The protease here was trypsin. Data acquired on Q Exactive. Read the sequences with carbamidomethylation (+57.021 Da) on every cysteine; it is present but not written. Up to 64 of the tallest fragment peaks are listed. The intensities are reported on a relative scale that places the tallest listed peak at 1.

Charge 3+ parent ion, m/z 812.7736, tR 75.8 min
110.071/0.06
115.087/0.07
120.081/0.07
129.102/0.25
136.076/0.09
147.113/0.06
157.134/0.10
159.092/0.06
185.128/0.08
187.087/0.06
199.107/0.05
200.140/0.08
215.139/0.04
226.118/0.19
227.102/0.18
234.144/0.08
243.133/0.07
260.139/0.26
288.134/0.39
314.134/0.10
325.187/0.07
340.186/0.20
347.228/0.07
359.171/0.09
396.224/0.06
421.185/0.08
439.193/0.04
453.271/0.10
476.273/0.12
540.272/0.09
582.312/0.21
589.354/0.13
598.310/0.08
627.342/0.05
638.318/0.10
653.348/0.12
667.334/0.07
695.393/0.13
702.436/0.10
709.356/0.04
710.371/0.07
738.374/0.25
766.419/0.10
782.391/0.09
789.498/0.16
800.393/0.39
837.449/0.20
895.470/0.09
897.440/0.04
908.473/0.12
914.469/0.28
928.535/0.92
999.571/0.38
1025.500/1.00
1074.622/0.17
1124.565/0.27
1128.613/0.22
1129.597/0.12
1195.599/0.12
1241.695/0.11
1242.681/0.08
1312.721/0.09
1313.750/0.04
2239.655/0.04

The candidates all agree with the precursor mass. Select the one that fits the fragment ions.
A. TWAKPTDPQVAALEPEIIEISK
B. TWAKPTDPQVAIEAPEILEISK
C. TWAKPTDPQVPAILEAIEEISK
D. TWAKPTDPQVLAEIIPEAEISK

Choice B (TWAKPTDPQVAIEAPEILEISK). Per candidate, the matched b and y ions number 17 for A, 19 for B, 11 for C and 13 for D.

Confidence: very high, 99%
Peaks accounted for: 129.102 (y1-H2O), 147.113 (y1), 157.134 (int AI-CO), 159.092 (imm W), 185.128 (int AI), 199.107 (int PT), 200.140 (int AK), 215.139 (int IE-CO), 226.118 (int PQ), 227.102 (int PE), 234.144 (y2), 243.133 (int IE), 260.139 (a2), 288.134 (b2), 314.134 (int PTD), 325.187 (int PQV), 340.186 (int PEI), 347.228 (y3), 359.171 (b3), 396.224 (int PQVA), 453.271 (int PEIL), 476.273 (y4), 582.312 (int PEILE), 589.354 (y5), 598.310 (b11²⁺), 695.393 (int PEILEI), 702.436 (y6), 710.371 (b13-H2O²⁺), 782.391 (b7-H2O), 800.393 (b7), 897.440 (b8), 928.535 (y8), 999.571 (y9), 1025.500 (b9), 1124.565 (b10), 1128.613 (y10), 1195.599 (b11), 1241.695 (y11), 1312.721 (y12)